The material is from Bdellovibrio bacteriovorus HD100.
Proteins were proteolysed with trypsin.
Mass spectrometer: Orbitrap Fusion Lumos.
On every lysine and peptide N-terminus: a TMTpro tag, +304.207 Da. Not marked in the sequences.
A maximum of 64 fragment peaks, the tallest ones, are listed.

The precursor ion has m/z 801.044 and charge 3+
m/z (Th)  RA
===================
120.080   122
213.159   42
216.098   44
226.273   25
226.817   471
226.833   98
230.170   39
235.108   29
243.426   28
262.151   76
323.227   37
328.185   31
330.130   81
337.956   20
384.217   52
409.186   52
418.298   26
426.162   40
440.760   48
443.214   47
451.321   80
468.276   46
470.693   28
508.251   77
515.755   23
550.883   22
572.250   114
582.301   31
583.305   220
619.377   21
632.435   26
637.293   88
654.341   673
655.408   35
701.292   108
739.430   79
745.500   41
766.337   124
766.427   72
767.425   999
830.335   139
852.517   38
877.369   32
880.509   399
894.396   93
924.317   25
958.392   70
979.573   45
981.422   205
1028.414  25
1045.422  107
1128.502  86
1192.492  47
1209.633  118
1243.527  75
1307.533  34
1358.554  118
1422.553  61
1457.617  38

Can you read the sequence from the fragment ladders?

Precursor m/z 801.044 at 3+ works out to 2400.110 Da neutral mass.

y series | from C-terminus | start H2O + H+ (19.018):
y2 262.151: +243.133 = a gap that fits R + S (order open)
y3 409.186: +147.035 = M(+15.99)
y4 572.250: +163.064 = Y
y5 701.292: +129.042 = E
y6 830.335: +129.043 = E
y7 958.392: +128.057 = Q
y8 1045.422: +87.030 = S
y9 1192.492: +147.070 = F
y11 1422.553: +230.061 = tentatively D + D
Last y -> MH+ (whole peptide): 978.56 = a stretch that the mass alone does not identify

b ladder from the N-terminus, baseline proton = 1.007:
b1 468.276: +467.269 = Y with the terminal +304.21
b2 583.305: +115.029 = D
b3 654.341: +71.036 = A
b4 767.425: +113.084 = L/I
b5 880.509: +113.084 = L/I
b6 979.573: +99.064 = V
b8 1209.633: +230.060 = tentatively D + D

That gives YDALLV[230.060]FSQEEYM(+15.99)[243.133]; these steps do not settle the rest. I and L are not distinguished.

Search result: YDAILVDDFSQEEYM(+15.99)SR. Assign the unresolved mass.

DD weighs 230.054, for the gap of 230.060.
SR weighs 243.133, for the gap of 243.133.
The whole peptide comes to 2400.112 Da, against 2400.110 measured.

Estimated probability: 99%
Explained peaks: imm(F) 120.08 | int. LV 213.16 | int. SQ 216.10 | int. FS 235.11 | y2 262.15 | int. LVD 328.19 | int. VDD 330.13 | y3 409.19 | int. LVDD 443.21 | b1 468.28 | y7-H2O 2+ 470.69 | y4-CH4SO 508.25 | y4 572.25 | b2 583.31 | y5-CH4SO 637.29 | b3 654.34 | y5 701.29 | a4 739.43 | y6-CH4SO 766.34 | b4 767.43 | y6 830.34 | a5 852.52 | b5 880.51 | y7-CH4SO 894.40 | y7 958.39 | b6 979.57 | y8-CH4SO 981.42 | y8 1045.42 | y9-CH4SO 1128.50 | y9 1192.49 | b8 1209.63 | y10-CH4SO 1243.53 | y11-CH4SO 1358.55 | y11 1422.55 | y12-CH4SO 1457.62